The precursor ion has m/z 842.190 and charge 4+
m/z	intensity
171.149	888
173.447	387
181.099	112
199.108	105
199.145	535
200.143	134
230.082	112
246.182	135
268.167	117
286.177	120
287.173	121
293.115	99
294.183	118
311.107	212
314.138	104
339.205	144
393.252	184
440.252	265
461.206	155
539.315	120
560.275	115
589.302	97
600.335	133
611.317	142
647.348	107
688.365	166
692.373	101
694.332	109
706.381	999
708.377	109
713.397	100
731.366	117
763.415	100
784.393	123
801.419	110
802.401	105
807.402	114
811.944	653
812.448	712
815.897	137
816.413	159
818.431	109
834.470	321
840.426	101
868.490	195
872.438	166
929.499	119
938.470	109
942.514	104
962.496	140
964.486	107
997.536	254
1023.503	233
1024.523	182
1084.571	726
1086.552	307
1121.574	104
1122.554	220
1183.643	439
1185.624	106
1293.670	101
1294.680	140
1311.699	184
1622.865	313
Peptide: VVSAKDSNKYEVYM(+15.99)LPTLQVSYKPTDFVK
Confidence in the match: 99%
Modifications: oxidation on M14 | Calculated mass: 3364.7265 Da | Bonds covered: 17 of 28 | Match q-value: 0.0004 | Protein: Major outer membrane protein (HMPREF0397_1003, D5RCR8) | Location: 303-331 | Taxon: Fusobacterium nucleatum | Order taken from the database: A4-D6, S7-N8, Y10-E11, V12-M14, T17-L18, P24-D26, V28-K29
Peaks accounted for:
171.149	888	a2
173.447	387	none
181.099	112	internal-PT-H2O
199.108	105	internal-PT
199.145	535	b2
200.143	134	none
230.082	112	none
246.182	135	y2
268.167	117	b3-H2O
286.177	120	b3
287.173	121	internal-SAK
293.115	99	internal-YE
294.183	118	none
311.107	212	internal-YM(+15.99)
314.138	104	internal-PTD
339.205	144	b4-H2O
393.252	184	y3
440.252	265	internal-PTLQ
461.206	155	internal-PTDF
539.315	120	none
560.275	115	internal-PTDFV
589.302	97	none
600.335	133	b6
611.317	142	b11²⁺
647.348	107	y11-H2O²⁺
688.365	166	y6-H2O
692.373	101	none
694.332	109	none
706.381	999	y6
708.377	109	none
713.397	100	none
731.366	117	none
763.415	100	y13²⁺
784.393	123	b8-NH3
801.419	110	b8
802.401	105	none
807.402	114	none
811.944	653	y14²⁺
812.448	712	y14²⁺ M+1
815.897	137	b14²⁺
816.413	159	none
818.431	109	none
834.470	321	y7
840.426	101	none
868.490	195	y15²⁺
872.438	166	b15²⁺
929.499	119	b9
938.470	109	none
942.514	104	none
962.496	140	b17-H2O²⁺
964.486	107	none
997.536	254	y8
1023.503	233	none
1024.523	182	none
1084.571	726	y9
1086.552	307	none
1121.574	104	none
1122.554	220	none
1183.643	439	y10
1185.624	106	none
1293.670	101	y11-H2O
1294.680	140	y11-NH3
1311.699	184	y11
1622.865	313	y14

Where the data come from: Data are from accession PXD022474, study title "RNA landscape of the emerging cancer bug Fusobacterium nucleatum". Organism of origin: Fusobacterium nucleatum subsp. nucleatum ATCC 23726. The sample: strain: ATCC 23726. Digestion enzyme: trypsin. The instrument in this experiment was Orbitrap Fusion; ions were fragmented by HCD.